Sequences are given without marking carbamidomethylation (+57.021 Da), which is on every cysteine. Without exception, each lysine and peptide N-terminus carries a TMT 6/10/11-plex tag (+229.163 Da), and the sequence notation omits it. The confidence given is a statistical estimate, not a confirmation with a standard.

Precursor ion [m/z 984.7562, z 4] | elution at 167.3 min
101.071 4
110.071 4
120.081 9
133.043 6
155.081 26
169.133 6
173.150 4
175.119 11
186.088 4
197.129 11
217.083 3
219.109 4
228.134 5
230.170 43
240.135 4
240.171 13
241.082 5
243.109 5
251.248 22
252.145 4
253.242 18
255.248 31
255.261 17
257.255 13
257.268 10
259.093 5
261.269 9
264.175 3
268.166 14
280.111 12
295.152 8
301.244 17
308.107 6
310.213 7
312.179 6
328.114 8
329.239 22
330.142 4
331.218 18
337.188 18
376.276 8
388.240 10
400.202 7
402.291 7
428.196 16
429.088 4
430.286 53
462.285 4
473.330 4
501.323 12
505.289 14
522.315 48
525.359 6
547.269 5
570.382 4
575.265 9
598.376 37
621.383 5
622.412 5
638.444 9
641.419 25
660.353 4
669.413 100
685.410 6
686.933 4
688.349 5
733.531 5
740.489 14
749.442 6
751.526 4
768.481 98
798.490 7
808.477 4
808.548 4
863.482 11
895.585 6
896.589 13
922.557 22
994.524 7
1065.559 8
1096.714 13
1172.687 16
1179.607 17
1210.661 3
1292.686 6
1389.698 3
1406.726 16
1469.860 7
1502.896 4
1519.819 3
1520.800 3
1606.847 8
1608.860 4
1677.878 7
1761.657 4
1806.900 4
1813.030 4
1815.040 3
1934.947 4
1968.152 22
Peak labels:
imm(Q): 101.071
imm(H): 110.071
imm(F): 120.081
imm(C(cam)): 133.043
int. PG: 155.081
int. VP-CO: 169.133
y1: 175.119
int. GQ: 186.088
int. VP: 197.129
int. SE: 217.083
int. LN: 228.134
cleaved tag: 230.170
int. PAA: 240.135
int. EE-H2O: 241.082
int. NQ: 243.109
int. EE: 259.093
int. VPA: 268.166
int. CF-CO: 280.111
y2-NH3: 295.152
int. CF: 308.107
int. VPL: 310.213
y2: 312.179
int. SGGQ: 330.142
b1: 331.218
a2: 402.291
int. PGIC: 428.196
b2: 430.286
y4-NH3: 505.289
y4: 522.315
a4: 570.382
int. PGICF: 575.265
b4: 598.376
y5: 621.383
a5: 641.419
b5: 669.413
int. PGICFL: 688.349
a6: 740.489
y6: 749.442
b6: 768.481
y7: 863.482
b8: 922.557
y8: 994.524
y9: 1065.559
y10: 1179.607
y11: 1292.686
y12-NH3: 1389.698
y12: 1406.726
y13: 1519.819
y14: 1606.847
y15: 1677.878
Sequences that fit:
1) TVPAAVPGICFLSGGQSEEEASLNLNAMNQVPLHR 99%
Chemical formula: C167[13C]4H276N47[15N]O54S2
Mass error: +2.1 ppm
Intensity explained: 64%
Bonds covered: 20 of 34
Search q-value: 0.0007
Observed mass: 3934.996 Da

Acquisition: The analysed material came from Cyprinodon variegatus. Conditions of this sample: run type: fraction series; material: liver; sex: male; TMT mix: 5 ethinyl estradiol 100 ng/L pools and 5 solvent control (DMSO) pools; time: 7 days exposure. The peptides result from digestion with trypsin. Instrument used: LTQ Orbitrap Elite.